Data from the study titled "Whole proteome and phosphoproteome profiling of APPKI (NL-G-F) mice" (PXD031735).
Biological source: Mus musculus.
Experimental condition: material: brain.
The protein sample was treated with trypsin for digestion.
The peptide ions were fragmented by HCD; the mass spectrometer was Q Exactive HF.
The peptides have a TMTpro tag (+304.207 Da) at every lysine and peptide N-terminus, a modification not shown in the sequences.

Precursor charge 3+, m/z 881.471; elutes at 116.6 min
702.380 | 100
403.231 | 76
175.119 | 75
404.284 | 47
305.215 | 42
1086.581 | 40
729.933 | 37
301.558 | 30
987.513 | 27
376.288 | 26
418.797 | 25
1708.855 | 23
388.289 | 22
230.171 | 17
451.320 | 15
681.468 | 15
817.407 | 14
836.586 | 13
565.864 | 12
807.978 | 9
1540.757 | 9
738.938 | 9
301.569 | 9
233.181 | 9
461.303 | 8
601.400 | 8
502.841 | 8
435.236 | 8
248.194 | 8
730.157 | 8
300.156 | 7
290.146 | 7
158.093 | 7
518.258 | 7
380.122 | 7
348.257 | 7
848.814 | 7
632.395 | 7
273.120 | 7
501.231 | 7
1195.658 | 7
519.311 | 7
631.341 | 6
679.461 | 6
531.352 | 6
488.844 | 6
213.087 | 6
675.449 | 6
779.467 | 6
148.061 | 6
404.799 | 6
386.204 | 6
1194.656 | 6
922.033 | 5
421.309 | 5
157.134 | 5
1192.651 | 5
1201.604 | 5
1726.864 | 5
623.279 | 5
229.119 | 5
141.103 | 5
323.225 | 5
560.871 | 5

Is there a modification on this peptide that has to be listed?
Yes, the following: phosphorylation on S6.

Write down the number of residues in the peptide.
Residues: 19.

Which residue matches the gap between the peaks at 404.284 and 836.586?
gap=432.302; residue=lysine (K) with a TMTpro tag; residue mass=432.302

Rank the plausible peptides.
VKPAGS(ph)VNDVGLDALDLDR
How sure: confident, 99%

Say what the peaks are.
y(1)-NH3 158.093
y(1) 175.119
LD internal 229.119
y(2)-NH3 273.120
y(2) 290.146
LDA internal 300.156
cleaved tag 305.215
a(1) 376.288
y(3)-NH3 386.204
y(3) 403.231
b(1) 404.284
b(2)++ 418.797
y(4)-NH3 501.231
b(4)++ 502.841
y(4) 518.258
b(5)++ 531.352
b(6)-H3PO4++ 565.864
KPA internal 601.400
y(5) 631.341
y(6) 702.380
b(9)-H3PO4++ 729.933
b(10)-H3PO4++ 779.467
b(11)-H3PO4++ 807.978
y(7) 817.407
b(2) 836.586
precursor-H3PO4+++ 848.814
b(13)-H3PO4++ 922.033
y(9) 987.513
y(10) 1086.581
y(11) 1201.604
y(15)-H3PO4 1540.757
y(17)-H3PO4 1708.855

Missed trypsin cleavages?
No missed sites.

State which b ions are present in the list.
b1, b2, b4 and b5.

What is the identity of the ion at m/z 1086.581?
m/z 1086.581 = y(10); the last 10 residues (VGLDALDLDR), charge 1+.

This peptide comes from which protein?
Ena/VASP-like protein (Evl, P70429), residues 362 to 380.